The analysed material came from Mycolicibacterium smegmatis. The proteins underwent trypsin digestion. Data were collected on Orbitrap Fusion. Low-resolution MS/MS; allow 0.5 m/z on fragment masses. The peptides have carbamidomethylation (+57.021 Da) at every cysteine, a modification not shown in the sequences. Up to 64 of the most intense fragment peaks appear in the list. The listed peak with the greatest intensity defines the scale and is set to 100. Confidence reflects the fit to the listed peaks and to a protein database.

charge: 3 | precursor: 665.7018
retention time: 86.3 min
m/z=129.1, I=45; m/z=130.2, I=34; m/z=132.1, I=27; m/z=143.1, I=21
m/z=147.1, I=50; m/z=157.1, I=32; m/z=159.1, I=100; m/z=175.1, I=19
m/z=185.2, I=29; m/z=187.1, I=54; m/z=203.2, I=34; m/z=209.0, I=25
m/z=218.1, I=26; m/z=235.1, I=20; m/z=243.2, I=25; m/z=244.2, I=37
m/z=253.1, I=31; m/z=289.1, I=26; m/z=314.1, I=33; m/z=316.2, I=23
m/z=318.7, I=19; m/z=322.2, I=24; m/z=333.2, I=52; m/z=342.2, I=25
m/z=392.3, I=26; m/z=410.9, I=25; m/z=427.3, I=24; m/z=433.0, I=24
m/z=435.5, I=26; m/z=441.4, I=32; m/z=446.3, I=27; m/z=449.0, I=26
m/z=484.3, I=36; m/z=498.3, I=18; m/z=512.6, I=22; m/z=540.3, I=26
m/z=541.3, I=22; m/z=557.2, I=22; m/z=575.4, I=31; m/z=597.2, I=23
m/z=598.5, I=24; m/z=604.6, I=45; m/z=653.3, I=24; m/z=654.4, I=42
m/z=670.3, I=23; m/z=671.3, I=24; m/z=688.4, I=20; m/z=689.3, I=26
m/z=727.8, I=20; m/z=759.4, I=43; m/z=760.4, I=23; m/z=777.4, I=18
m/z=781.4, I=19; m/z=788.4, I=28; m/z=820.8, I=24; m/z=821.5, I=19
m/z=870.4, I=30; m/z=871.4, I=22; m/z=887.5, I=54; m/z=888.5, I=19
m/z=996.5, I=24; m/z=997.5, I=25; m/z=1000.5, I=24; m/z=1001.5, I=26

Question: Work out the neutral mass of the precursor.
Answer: 1994.084 Da; that is (m/z − 1.00728) times 3.

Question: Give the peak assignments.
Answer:
147.1	y1 +K
333.2	y2 +W
446.3	y3 +L
575.4	y4 +E
688.4	y5 +I
759.4	y6 +A
887.5	y7 +Q
1000.5	y8 +L
604.6	y15+++
185.2	b2 +LA
322.2	b3 +H
653.3	b6 +DTD
781.4	b7 +K
498.3	b9++ +TI
654.4	b12++ +LQA
129.1	y1-H2O
316.2	y2-NH3
671.3	y5-NH3
870.4	y7-NH3
157.1	a2
557.2	y9++ or y4-H2O
159.1	imm. W
760.4	y6 isotope
888.5	y7 isotope

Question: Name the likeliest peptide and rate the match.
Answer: LAHDTDKTILQAIELWK (99%)

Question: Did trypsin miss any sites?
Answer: 1 missed: after K7.

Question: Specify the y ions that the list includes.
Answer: y1, y2, y3, y4, y5, y6, y7, y8 and y15.

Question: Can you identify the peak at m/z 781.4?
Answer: m/z 781.4 is assigned as b7, that is, the first 7 residues (LAHDTDK), charge 1+.

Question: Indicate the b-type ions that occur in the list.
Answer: b2, b3, b6, b7, b9 and b12.